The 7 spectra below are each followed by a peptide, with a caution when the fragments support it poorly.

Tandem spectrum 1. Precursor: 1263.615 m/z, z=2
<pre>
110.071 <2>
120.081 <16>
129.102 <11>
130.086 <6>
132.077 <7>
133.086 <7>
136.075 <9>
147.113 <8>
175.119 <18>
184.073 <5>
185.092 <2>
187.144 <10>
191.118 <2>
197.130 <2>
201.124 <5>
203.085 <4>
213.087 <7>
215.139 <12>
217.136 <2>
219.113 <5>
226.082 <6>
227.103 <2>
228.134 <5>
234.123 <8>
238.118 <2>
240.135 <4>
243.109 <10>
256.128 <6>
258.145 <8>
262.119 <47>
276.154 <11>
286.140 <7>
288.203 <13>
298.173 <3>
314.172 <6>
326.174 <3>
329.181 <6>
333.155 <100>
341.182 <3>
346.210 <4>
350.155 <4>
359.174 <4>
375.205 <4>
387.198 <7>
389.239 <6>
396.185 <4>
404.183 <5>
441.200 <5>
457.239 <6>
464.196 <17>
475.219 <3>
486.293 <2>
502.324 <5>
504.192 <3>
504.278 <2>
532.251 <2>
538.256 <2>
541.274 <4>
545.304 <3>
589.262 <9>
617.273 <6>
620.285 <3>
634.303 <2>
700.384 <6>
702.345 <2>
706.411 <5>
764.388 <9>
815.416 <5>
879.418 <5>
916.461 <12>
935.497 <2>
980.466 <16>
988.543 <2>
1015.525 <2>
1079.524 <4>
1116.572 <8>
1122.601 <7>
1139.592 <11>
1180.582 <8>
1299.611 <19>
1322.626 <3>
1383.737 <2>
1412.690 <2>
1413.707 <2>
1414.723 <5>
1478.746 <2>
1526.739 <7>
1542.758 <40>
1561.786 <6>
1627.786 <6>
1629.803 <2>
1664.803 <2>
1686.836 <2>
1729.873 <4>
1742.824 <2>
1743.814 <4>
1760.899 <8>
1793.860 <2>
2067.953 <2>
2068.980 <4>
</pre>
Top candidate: NFAMIGVGAADGQITVTDM[Oxidation]DLIEK via the M+1 peak
Chance of being right: 99%
Species: Spodoptera frugiperda
Peak annotations: [(333.16, "b3"), (262.12, "b2"), (464.20, "b4"), (120.08, "imm F"), (980.47, "y8"), (916.46, "y8-CH4SO"), (276.15, "y2"), (129.10, "y1-H2O"), (764.39, "y6"), (147.11, "y1"), (1116.57, "y10-CH4SO"), (234.12, "a2"), (1180.58, "y10"), (258.15, "y2-H2O"), (700.38, "y6-CH4SO"), (130.09, "y1-NH3"), (617.27, "b6-NH3"), (389.24, "y3"), (502.32, "y4"), (879.42, "y7"), (815.42, "y7-CH4SO"), (228.13, "int VGA"), (1743.81, "b18-H2O"), (350.16, "int FAM"), (1079.52, "y9"), (1478.75, "y13"), (634.30, "b6"), (1629.80, "b17-NH3"), (1015.53, "y9-CH4SO"), (1664.80, "y15")]

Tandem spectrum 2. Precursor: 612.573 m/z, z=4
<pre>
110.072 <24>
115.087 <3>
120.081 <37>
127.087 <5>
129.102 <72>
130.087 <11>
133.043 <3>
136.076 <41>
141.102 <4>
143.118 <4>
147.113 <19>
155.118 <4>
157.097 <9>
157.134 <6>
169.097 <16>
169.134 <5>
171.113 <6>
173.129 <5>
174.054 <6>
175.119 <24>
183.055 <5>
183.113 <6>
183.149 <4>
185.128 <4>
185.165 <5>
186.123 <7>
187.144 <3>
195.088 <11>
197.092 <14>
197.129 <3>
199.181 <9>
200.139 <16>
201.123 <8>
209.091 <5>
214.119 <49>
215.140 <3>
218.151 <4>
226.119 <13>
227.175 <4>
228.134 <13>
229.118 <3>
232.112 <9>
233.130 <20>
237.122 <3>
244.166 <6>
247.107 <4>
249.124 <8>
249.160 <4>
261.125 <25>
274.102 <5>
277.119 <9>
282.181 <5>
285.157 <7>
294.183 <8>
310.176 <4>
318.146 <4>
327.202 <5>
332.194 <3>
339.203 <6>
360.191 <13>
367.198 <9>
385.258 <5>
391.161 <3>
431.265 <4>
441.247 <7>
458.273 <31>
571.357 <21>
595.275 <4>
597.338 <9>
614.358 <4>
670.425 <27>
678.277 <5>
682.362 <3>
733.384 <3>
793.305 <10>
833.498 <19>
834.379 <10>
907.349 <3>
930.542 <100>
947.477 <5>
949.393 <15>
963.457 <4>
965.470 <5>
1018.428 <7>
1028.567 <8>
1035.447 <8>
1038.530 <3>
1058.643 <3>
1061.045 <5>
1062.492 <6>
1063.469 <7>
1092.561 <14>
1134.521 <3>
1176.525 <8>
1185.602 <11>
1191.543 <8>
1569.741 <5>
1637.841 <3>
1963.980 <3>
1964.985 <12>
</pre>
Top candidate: VNLGVGAYRDDNN[Deamidated]KPYVLPSVR
Chance of being right: 45%
Also possible: VNLGVGAYRDDN[Deamidated]NKPYVLPSVR - 45%
Peak annotations (best match): [(930.54, "y8"), (214.12, "b2"), (136.08, "imm Y"), (458.27, "y4"), (670.43, "y6"), (175.12, "y1"), (571.36, "y5"), (197.09, "b2-NH3"), (360.19, "int PYV"), (228.13, "int VGA"), (1964.99, "y17"), (367.20, "b4-NH3"), (441.25, "y4-NH3"), (186.12, "a2"), (285.16, "int NLG"), (327.20, "b3"), (1061.05, "y19++"), (310.18, "b3-NH3"), (1058.64, "y9")]

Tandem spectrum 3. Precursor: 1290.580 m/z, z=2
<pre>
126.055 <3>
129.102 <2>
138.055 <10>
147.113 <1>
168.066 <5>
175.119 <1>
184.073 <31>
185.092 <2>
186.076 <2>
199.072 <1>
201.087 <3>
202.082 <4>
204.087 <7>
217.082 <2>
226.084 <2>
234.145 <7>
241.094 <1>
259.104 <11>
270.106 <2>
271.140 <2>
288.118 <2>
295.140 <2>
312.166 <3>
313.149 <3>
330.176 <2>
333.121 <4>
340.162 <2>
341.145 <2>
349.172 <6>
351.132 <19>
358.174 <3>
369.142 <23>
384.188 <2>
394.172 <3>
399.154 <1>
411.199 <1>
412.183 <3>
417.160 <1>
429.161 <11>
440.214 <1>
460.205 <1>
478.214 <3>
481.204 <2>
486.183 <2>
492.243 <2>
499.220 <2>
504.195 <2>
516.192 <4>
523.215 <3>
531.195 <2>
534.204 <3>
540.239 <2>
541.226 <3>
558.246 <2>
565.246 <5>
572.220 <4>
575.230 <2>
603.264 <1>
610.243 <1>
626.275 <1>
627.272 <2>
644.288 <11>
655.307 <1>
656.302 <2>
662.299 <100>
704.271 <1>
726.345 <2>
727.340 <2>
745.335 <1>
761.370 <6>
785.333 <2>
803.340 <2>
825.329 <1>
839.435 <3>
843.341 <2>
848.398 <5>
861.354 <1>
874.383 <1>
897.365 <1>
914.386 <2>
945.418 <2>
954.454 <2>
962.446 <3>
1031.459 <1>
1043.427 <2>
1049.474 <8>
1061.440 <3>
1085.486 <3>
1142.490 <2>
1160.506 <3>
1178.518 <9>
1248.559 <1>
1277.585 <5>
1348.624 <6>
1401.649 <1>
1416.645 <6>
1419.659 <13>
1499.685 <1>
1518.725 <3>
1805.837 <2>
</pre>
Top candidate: SNGVAESESAEVAAVESNSVPSEDSK via the M+1 peak
Chance of being right: 99%
Peak annotations: [(662.30, "y6"), (184.07, "b2-H2O"), (1419.66, "y14"), (644.29, "y6-H2O"), (259.10, "b3"), (429.16, "int PSED"), (1178.52, "y11"), (1049.47, "y10"), (234.15, "y2"), (349.17, "y3"), (761.37, "y7"), (1348.62, "y13"), (1277.59, "y12"), (565.25, "y5"), (848.40, "y8"), (516.19, "int PSEDS"), (202.08, "b2"), (1518.73, "y15"), (1160.51, "b12"), (478.21, "y4"), (201.09, "int AE"), (541.23, "b6-NH3"), (1061.44, "b11"), (358.17, "b4"), (412.18, "b5-NH3"), (962.45, "y9"), (288.12, "int AES"), (1043.43, "b11-H2O"), (558.25, "b6"), (1142.49, "b12-H2O"), (330.18, "a4"), (129.10, "y1-H2O"), (540.24, "b6-H2O"), (341.15, "b4-NH3"), (1805.84, "y18"), (914.39, "b10-H2O"), (271.14, "int NGV"), (340.16, "b4-H2O"), (270.11, "int AES-H2O"), (217.08, "int ES"), (843.34, "b9-H2O"), (627.27, "b7-H2O"), (185.09, "int PS"), (945.42, "y9-NH3"), (460.21, "y4-H2O"), (417.16, "int AESE"), (411.20, "b5-H2O"), (147.11, "y1"), (1401.65, "b15"), (1031.46, "y10-H2O"), (241.09, "b3-H2O"), (861.35, "b9"), (199.07, "int ES-H2O")]

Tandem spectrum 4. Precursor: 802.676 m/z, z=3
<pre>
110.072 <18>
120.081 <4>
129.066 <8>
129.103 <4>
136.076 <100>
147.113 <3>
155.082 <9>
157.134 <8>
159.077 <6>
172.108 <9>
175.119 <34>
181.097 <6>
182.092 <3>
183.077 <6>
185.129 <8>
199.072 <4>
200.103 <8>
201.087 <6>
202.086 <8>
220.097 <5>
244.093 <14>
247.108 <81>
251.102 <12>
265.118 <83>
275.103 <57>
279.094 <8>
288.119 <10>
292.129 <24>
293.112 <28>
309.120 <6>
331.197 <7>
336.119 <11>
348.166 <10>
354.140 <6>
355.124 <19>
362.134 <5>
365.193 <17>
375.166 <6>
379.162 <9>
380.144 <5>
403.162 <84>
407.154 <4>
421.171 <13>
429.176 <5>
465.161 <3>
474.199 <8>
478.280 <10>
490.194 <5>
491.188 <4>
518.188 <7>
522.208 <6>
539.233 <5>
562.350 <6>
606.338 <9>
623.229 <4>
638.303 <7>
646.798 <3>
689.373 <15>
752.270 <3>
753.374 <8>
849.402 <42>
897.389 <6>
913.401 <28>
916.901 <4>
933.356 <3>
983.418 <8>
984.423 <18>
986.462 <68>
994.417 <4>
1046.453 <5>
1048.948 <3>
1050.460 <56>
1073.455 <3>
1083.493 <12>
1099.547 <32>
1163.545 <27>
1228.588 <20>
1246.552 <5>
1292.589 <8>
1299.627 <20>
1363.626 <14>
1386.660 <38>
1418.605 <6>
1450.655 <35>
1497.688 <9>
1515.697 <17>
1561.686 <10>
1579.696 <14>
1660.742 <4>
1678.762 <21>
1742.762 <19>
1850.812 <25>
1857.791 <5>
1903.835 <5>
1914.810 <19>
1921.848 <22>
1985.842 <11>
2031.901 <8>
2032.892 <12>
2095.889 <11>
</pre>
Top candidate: EYQAGDYESAELHC[Carbamidomethyl]M[Oxidation]QLW[Trp->Kynurenin]R
Chance of being right: 90%
Peak annotations: [(136.08, "imm Y"), (403.16, "b3-H2O"), (265.12, "a2"), (986.46, "y7-CH4SO"), (275.10, "b2-H2O"), (1050.46, "y7"), (849.40, "y6-CH4SO"), (1386.66, "y11-CH4SO"), (1450.66, "y11"), (175.12, "y1"), (1099.55, "y8-CH4SO"), (913.40, "y6"), (293.11, "b2"), (1163.55, "y8"), (1850.81, "y15-CH4SO"), (292.13, "int YQ"), (1921.85, "y16-CH4SO"), (1678.76, "y13-CH4SO"), (1228.59, "y9-CH4SO"), (1299.63, "y10-CH4SO"), (1742.76, "y13"), (1914.81, "y15"), (110.07, "imm H"), (984.42, "y16-H2O++"), (365.19, "y2"), (1515.70, "y12-CH4SO"), (689.37, "y5-CH4SO"), (244.09, "int AGD"), (1579.70, "y12"), (1363.63, "y10"), (421.17, "b3"), (1985.84, "y16"), (336.12, "int GDY"), (2095.89, "y17-H2O"), (288.12, "int ESA"), (1561.69, "y12-H2O"), (348.17, "y2-NH3"), (478.28, "y3"), (172.11, "int QA-CO"), (606.34, "y4"), (474.20, "b4-H2O"), (200.10, "int QA"), (129.07, "int AG"), (1292.59, "y9"), (753.37, "y5"), (201.09, "int AE"), (183.08, "int AE-H2O"), (159.08, "int SA"), (380.14, "int YES"), (1857.79, "y14"), (362.13, "int YES-H2O"), (407.15, "int AGDY"), (465.16, "int GDYE"), (646.80, "y9++"), (1048.95, "y17-NH3++")]

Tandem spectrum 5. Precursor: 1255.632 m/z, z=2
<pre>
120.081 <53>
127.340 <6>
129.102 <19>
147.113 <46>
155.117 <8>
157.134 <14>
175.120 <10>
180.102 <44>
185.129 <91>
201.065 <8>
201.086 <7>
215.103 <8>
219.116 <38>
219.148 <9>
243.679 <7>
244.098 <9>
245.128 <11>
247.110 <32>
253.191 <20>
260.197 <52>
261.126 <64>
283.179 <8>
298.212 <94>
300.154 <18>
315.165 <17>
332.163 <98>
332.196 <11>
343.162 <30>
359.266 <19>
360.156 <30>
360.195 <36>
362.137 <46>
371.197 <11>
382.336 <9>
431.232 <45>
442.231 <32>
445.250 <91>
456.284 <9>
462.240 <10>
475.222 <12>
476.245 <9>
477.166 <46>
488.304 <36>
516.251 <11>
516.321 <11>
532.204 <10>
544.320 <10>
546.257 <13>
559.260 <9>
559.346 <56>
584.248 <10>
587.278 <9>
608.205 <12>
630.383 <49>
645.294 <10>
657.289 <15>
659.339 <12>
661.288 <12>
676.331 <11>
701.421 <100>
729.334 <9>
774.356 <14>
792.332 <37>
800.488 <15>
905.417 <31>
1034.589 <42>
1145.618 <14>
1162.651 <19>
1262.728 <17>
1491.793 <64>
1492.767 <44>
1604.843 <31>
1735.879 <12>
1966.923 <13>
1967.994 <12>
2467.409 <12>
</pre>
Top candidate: IAIM[Oxidation]VDDMIDDVQSFVAAAEVLK via the M+1 peak
Chance of being right: 99%
Peak annotations: [(701.42, "y7"), (332.16, "int AIM[Oxidation]"), (298.21, "b3"), (185.13, "b2"), (445.25, "b4"), (261.13, "int IM[Oxidation]"), (559.35, "y5"), (120.08, "imm F"), (260.20, "y2"), (630.38, "y6"), (477.17, "int M[Oxidation]VDD"), (147.11, "y1"), (362.14, "int M[Oxidation]VD"), (431.23, "int AIM[Oxidation]V"), (1034.59, "y10"), (219.12, "int M[Oxidation]V-CO"), (488.30, "y4"), (360.20, "int IM[Oxidation]V"), (247.11, "int M[Oxidation]V"), (1604.84, "y15"), (905.42, "b8"), (343.16, "int DVQ"), (129.10, "y1-H2O"), (359.27, "y3"), (1162.65, "y11"), (300.15, "int AEV"), (315.17, "int VQS"), (800.49, "y8"), (157.13, "a2"), (1145.62, "y11-NH3"), (475.22, "int IM[Oxidation]VD"), (1735.88, "y16"), (659.34, "b6"), (516.32, "a5"), (544.32, "b5"), (215.10, "int VD"), (201.09, "int AE")]

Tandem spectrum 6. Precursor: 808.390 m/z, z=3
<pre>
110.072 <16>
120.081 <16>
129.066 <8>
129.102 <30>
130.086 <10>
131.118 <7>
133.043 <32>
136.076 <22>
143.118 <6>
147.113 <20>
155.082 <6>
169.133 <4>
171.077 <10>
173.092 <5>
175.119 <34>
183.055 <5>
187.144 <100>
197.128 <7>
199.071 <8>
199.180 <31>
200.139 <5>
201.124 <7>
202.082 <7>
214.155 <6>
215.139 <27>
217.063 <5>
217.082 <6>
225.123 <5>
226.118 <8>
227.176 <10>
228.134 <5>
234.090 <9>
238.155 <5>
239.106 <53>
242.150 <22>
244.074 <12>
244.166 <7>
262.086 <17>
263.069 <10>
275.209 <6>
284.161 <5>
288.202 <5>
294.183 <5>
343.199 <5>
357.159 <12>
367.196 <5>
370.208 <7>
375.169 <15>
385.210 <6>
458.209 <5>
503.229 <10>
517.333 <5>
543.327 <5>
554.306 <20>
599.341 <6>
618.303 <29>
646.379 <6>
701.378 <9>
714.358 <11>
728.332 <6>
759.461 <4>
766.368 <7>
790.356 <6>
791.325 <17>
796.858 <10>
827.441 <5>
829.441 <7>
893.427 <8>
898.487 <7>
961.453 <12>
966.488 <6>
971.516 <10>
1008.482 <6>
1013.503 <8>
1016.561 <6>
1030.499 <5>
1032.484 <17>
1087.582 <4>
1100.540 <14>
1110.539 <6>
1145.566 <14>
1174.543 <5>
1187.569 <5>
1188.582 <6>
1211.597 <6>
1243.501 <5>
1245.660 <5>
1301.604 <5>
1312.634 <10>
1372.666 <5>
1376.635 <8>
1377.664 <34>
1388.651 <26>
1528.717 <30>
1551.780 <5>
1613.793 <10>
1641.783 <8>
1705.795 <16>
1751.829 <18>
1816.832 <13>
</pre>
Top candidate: TIC[Carbamidomethyl]TLQITDTTGSHQFPAM[Oxidation]QR via the M+1 peak
Chance of being right: 95%
Peak annotations: [(187.14, "a2"), (175.12, "y1"), (133.04, "imm C(cam)"), (1528.72, "y14-CH4SO"), (618.30, "y5"), (215.14, "b2"), (554.31, "y5-CH4SO"), (1705.80, "y15"), (110.07, "imm H"), (120.08, "imm F"), (375.17, "b3"), (1816.83, "y16-NH3"), (357.16, "b3-H2O"), (796.86, "y14++"), (503.23, "int C[Carbamidomethyl]TLQ"), (1312.63, "y12-CH4SO"), (701.38, "y6-CH4SO"), (893.43, "y7"), (1376.64, "y12"), (197.13, "b2-H2O"), (1211.60, "y11-CH4SO"), (1110.54, "y10-CH4SO"), (966.49, "y8-CH4SO"), (343.20, "int TLQ"), (458.21, "b4-H2O"), (1174.54, "y10")]

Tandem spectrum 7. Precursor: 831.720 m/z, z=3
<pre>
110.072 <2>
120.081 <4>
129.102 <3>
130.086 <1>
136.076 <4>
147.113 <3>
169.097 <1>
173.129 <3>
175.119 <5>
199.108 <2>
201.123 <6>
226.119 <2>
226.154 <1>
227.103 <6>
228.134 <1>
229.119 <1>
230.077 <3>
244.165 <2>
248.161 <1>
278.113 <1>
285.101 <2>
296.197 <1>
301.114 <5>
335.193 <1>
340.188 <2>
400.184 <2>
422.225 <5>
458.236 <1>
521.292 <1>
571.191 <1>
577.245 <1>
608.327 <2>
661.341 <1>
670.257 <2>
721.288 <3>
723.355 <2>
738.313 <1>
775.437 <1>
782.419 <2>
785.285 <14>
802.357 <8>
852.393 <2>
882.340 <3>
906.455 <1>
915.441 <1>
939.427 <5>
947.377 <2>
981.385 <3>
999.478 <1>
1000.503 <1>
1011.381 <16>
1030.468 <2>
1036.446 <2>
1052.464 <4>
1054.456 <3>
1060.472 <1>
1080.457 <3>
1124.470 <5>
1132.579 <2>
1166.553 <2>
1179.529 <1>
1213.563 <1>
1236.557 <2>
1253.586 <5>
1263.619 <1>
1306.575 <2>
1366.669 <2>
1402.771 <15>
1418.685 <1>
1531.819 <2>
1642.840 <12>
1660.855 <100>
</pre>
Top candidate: HM[Oxidation]NGDVDPEIISINSEDSVSSTK via the M+3 peak
Chance of being right: 98%
Peak annotations: [(1011.38, "b9"), (785.29, "b7"), (422.23, "y4"), (1124.47, "b10"), (939.43, "y9"), (1253.59, "y12"), (882.34, "b8"), (147.11, "y1"), (129.10, "y1-H2O"), (721.29, "b7-CH4SO"), (608.33, "y6"), (1036.45, "y10-NH3"), (1166.55, "y11"), (670.26, "b6"), (723.36, "y7"), (110.07, "imm H"), (852.39, "y8"), (1236.56, "y12-NH3"), (1366.67, "y13"), (1306.58, "b12-H2O"), (340.19, "int PEI"), (285.10, "b2"), (335.19, "y3"), (1060.47, "b10-CH4SO"), (571.19, "b5"), (130.09, "y1-NH3"), (521.29, "y5"), (248.16, "y2")]

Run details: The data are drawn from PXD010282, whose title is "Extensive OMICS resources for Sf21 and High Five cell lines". The study's record names Spodoptera frugiperda and Trichoplusia ni. The digest was prepared with trypsin. Processing: isotope clusters collapsed and converted to charge 1; other peaks left as measured.